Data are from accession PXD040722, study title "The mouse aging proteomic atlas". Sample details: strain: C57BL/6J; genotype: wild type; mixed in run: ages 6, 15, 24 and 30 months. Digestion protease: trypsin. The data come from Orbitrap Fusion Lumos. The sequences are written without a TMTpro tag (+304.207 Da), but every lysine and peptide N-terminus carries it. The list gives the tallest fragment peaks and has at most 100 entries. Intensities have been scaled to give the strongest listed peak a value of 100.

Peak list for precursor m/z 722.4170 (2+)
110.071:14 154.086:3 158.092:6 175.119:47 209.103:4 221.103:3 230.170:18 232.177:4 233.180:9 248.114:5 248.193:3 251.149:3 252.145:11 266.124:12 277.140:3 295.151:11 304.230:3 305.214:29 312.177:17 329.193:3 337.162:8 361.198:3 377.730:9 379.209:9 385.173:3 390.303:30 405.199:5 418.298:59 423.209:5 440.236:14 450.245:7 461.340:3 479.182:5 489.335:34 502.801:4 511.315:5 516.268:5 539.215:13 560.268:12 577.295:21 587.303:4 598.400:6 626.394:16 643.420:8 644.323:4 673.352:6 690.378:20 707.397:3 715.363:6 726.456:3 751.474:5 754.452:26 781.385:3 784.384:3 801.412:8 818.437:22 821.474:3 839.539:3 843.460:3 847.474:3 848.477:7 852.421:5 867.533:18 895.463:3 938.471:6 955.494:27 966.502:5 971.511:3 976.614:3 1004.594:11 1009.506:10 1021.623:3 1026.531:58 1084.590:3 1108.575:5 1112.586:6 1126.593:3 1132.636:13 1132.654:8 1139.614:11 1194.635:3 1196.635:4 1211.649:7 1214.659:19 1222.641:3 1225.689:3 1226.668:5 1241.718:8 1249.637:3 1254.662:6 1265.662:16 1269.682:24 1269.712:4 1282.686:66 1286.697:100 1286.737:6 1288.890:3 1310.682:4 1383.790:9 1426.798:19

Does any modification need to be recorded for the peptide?
No, there is none to report.

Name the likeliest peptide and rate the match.
IAHQLHQHR [confident, 99%]

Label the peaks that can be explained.
418.298 b1
1026.531 y8
175.119 y1
489.335 b2
390.303 a1
305.214 whole tag
955.494 y7
754.452 b4
818.437 y6
577.295 y4
690.378 y5
867.533 b5
312.177 y2
626.394 b3
440.236 y3
110.071 Imm-H
560.268 y4-NH3
266.124 int HQ
1004.594 b6
295.151 y2-NH3
1009.506 y8-NH3
377.730 b4++
379.209 int HQL
1132.654 b7
801.412 y6-NH3
337.162 int AHQ
1241.718 a8
450.245 int AHQL
938.471 y7-NH3
673.352 y5-NH3
598.400 a3
158.092 y1-NH3
423.209 y3-NH3
516.268 int HQLH
209.103 int AH
1269.712 b8
502.801 b6++
726.456 a4
251.149 int LH
839.539 a5
461.340 a2

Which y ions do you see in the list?
y1, y2, y3, y4, y5, y6, y7 and y8.

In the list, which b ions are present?
b1, b2, b3, b4, b5, b6, b7 and b8.

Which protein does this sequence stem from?
Sushi domain-containing protein 2 (Susd2, Q9DBX3), residues 704 to 712.

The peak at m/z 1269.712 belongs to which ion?
mz=1269.712; ion=b8; description=the first 8 residues (IAHQLHQH), charge 1+